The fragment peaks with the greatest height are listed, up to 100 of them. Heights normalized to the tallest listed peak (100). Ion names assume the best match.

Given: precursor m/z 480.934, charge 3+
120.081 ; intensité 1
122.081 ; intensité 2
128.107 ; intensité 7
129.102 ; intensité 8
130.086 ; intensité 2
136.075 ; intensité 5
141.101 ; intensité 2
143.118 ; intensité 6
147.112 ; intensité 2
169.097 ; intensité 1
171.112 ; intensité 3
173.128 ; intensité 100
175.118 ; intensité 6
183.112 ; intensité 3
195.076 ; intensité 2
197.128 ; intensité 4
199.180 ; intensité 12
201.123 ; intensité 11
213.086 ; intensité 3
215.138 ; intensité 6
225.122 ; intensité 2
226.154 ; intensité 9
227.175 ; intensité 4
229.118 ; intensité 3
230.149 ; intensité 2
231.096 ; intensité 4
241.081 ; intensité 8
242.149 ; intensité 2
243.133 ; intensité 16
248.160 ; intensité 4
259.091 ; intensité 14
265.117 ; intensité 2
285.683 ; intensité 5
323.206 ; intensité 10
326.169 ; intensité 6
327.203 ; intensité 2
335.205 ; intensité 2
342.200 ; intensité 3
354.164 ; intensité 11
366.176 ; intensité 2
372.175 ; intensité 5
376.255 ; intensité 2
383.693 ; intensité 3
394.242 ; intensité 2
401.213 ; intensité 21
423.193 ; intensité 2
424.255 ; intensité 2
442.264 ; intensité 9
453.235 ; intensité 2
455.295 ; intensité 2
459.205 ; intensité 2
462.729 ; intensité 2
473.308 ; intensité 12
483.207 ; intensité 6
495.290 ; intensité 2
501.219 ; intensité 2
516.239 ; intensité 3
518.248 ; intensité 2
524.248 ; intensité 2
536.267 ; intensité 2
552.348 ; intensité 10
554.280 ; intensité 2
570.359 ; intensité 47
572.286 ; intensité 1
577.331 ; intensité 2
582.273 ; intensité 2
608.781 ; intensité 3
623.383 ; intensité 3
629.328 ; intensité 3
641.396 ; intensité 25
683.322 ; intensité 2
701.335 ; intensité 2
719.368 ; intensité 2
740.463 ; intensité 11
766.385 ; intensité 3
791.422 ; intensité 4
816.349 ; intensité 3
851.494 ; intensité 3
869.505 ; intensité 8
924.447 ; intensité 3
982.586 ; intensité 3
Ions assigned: y(1) 147.112 | y(2) 248.160 | y(3) 376.255 | y(4) 473.308 | y(5) 570.359 | y(5)++ 285.683 | y(6) 641.396 | y(7) 740.463 | y(8) 869.505 | y(9) 982.586 | b(2) 201.123 | b(4) 459.205 | b(5) 572.286 | b(6) 701.335 | y(1)-H2O 129.102 | y(1)-NH3 130.086 | y(2)-H2O 230.149 | y(4)-H2O 455.295 | y(5)-H2O 552.348 | y(6)-H2O 623.383 | y(8)-H2O 851.494 | b(2)-H2O 183.112 | b(5)-H2O 554.280 | b(6)-H2O 683.322 | a(2) 173.128 | int. AP-CO 141.101 | int. VA-CO 143.118 | int. AP 169.097 | int. VA 171.112 | int. IE-CO 215.138 | int. IE-H2O 225.122 | int. PK 226.154 | int. EV 229.118 | int. EE-CO 231.096 | int. EE-H2O 241.081 | int. IE 243.133 | int. EE 259.091 | int. PPK 323.206 | int. PKT 327.203 | int. IEV 342.200 | int. IEE-H2O 354.164 | int. IEE 372.175 | int. APPK 394.242 | int. PPKT 424.255 | int. EEIE 501.219
Top candidate: SIEEIEVAPPKTK
Confidence: 99%
Alternatives: none found
Mods: none
Theoretical neutral mass: 1439.7872 Da
Bond coverage: 10 of 12
Protein match: All-trans-retinol dehydrogenase [NAD(+)] ADH7 (ADH7, P40394)
Neutral mass: 1439.780 Da

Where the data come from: Taxon: Homo sapiens. Fragmented using HCD.